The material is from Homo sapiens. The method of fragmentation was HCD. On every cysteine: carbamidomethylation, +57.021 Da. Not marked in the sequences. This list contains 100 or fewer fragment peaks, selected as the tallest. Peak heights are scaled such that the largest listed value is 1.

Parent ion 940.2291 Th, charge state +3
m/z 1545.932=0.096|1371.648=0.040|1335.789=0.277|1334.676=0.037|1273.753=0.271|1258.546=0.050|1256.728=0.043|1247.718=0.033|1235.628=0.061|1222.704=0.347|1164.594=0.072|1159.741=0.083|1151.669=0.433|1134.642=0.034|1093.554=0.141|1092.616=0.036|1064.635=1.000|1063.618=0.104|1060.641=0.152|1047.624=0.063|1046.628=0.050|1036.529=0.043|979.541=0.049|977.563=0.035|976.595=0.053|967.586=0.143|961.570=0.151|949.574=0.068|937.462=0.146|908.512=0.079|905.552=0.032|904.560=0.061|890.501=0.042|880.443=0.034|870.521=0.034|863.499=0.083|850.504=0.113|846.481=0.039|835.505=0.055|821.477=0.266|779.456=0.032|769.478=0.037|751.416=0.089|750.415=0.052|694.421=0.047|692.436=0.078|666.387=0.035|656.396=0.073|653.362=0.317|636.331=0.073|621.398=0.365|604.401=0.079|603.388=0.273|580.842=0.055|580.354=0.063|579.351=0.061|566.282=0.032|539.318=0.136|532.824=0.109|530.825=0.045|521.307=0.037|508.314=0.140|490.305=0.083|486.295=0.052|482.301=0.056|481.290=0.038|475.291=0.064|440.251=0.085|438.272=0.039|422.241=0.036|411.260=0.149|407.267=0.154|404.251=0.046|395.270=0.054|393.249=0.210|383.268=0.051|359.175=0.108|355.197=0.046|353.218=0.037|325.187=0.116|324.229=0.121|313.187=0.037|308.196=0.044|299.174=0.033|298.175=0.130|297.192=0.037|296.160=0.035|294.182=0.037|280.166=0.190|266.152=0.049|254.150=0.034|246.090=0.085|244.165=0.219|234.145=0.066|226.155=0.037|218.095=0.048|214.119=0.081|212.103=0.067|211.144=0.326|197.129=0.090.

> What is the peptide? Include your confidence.
PIPVTIPSVGVVNPILASPPTLGLLEPK
Probability correct: 99%

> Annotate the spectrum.
y2 244.17 | y4 486.30 | y6 656.40 | y7 769.48 | y8 870.52 | y9 967.59 | y10 1064.64 | y10^2 532.82 | y11 1151.67 | y12 1222.70 | y13 1335.79 | y15 1545.93 | b2 211.14 | b3 308.20 | b4 407.27 | b5 508.31 | b6 621.40 | b9 904.56 | b10 961.57 | b11 1060.64 | b13 1273.75 | y2-H2O 226.16 | y3-H2O 355.20 | y9-H2O 949.57 | y9-H2O^2 475.29 | y10-H2O 1046.63 | y11-NH3 1134.64 | y16-H2O^2 821.48 | y25-NH3^2 1247.72 | b5-H2O 490.31 | b6-H2O 603.39 | b13-NH3 1256.73 | internal-PV 197.13 | internal-NP 212.10 | internal-VN 214.12 | internal-PVT-H2O 280.17 | internal-PPT 296.16 | internal-PVT 298.18 | internal-VVN 313.19 | internal-PIL 324.23 | internal-NPI 325.19 | internal-IPVT 411.26 | internal-NPIL 438.27 | internal-PSVGV 440.25 | internal-PILAS 482.30 | internal-PSVGVV 539.32 | internal-PILASP 579.35 | y10-H2O iso1 1047.62

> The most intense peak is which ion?
m/z 1064.635 is identified as y10, representing the last 10 residues (PPTLGLLEPK), charge 1+.

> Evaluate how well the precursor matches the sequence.
From the calculated m/z, 940.2279, an error of +1.2 ppm follows.

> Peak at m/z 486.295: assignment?
You are looking at y4 at m/z 486.295, which corresponds to the last 4 residues (LEPK), charge 1+.